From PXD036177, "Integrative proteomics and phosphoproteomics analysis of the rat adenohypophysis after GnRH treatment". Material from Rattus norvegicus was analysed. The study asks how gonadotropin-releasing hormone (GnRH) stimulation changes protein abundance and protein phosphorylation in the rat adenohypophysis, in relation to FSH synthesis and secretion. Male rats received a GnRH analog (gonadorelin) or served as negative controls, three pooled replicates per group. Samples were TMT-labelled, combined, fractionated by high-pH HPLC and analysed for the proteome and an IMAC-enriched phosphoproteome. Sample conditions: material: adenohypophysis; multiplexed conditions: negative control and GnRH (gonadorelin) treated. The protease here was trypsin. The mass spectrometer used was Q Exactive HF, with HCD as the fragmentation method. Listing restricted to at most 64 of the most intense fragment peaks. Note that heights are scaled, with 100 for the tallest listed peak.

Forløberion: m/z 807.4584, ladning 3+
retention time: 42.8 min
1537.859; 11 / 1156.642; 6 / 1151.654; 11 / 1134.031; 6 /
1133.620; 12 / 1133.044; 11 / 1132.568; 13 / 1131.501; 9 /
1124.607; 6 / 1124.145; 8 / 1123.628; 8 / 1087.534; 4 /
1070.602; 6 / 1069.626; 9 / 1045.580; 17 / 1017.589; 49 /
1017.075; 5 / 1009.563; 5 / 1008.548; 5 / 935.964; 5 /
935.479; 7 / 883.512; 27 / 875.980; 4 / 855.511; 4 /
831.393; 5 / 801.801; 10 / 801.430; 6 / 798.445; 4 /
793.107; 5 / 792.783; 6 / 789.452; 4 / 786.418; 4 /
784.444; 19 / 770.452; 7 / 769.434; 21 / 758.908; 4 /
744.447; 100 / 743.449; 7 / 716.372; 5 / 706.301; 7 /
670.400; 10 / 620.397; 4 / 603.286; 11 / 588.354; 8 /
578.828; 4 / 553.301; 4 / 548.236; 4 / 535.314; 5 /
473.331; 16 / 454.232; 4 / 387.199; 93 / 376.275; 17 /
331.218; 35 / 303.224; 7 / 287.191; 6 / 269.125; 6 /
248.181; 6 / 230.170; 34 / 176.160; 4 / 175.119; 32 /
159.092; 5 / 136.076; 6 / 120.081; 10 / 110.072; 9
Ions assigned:
  175.12 y1
  387.20 y3
  1069.63 y7
  535.31 y7²⁺
  578.83 y8²⁺
  1537.86 y12
  769.43 y12²⁺
  1045.58 y17²⁺
  331.22 b1
  670.40 b4
  784.44 b5
  883.51 b6
  1017.59 b15²⁺
  1123.63 b17²⁺
  1133.62 b9-H2O
  303.22 a1
  855.51 a6
  269.13 PGN internal
  454.23 PLEN internal
  553.30 PLENV internal
  230.17 cleaved tag
Peptide call: [TMT6plex]-TPLENVPGNLSPIK[TMT6plex]DPDR 0.90
Molecular formula: C101[13C]8H180N26[15N]2O33
Precursor error: +2.4 ppm
Share of listed intensity explained: 51%
Bonds covered: 8 of 17
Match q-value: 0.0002
Protein match: Neurobeachin (Nbea, A0A8I6AP41)
Protein's organism: Rattus norvegicus
Measured neutral mass: 2419.353 Da
Order not fixed by the main ion series: P2-E4, P7-L10, P12-D15, P16-D17